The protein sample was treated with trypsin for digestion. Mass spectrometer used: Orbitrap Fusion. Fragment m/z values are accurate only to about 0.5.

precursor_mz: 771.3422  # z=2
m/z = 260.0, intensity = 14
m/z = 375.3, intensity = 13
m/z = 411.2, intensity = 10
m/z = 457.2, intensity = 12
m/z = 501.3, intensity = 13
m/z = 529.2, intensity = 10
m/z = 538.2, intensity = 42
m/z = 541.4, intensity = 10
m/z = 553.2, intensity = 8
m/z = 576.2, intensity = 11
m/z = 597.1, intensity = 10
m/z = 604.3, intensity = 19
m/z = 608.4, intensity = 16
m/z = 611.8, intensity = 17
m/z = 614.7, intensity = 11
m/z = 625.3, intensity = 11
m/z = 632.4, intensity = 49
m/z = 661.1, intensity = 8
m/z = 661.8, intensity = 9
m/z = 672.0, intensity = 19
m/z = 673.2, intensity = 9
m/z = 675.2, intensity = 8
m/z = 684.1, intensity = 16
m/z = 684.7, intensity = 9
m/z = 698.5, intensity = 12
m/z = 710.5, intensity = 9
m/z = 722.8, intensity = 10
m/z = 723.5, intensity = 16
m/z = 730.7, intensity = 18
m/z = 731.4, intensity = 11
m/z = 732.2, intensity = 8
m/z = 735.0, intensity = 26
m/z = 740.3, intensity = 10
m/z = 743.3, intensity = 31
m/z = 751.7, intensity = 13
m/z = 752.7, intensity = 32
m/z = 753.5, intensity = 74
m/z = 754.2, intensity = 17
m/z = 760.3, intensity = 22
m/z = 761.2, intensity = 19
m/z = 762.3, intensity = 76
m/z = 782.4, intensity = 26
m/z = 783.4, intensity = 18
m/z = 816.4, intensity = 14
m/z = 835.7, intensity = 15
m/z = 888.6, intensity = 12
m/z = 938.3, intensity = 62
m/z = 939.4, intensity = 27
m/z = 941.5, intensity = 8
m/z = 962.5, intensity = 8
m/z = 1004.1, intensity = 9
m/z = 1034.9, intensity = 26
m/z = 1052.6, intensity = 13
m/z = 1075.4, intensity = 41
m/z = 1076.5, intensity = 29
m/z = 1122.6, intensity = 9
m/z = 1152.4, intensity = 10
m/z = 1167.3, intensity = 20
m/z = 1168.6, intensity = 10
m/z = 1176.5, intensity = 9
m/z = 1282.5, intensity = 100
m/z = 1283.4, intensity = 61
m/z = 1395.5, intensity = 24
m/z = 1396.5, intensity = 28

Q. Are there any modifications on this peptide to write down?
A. No modifications to list.

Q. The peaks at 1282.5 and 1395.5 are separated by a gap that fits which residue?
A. The step is 113.0; leucine or isoleucine (L/I) has residue mass 113.1 and matches it.

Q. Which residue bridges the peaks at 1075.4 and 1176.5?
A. The peaks are 101.1 apart, matching threonine (T) with residue mass 101.0.

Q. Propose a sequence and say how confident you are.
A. {"YDSTHGVYEDDIK": 0.99}

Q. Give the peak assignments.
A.
* 260.0 = y2+
* 375.3 = y3+
* 782.4 = y6+
* 938.3 = y8+
* 1075.4 = y9+
* 538.2 = y9++
* 1176.5 = y10+
* 632.4 = y11++
* 604.3 = b5+
* 760.3 = b7+
* 1167.3 = b10+
* 1282.5 = b11+
* 1395.5 = b12+
* 576.2 = a5+
* 762.3 = precursor-H2O++
* 939.4 = y8+ M+1
* 1076.5 = y9+ M+1
* 1283.4 = b11+ M+1

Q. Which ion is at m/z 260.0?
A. It is y2+ at m/z 260.0: the last 2 residues (IK), charge 1+.

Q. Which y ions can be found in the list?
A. y2, y3, y6, y8, y9, y10 and y11.

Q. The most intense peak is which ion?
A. At m/z 1282.5 the ion is b11+, which denotes the first 11 residues (YDSTHGVYEDD), charge 1+.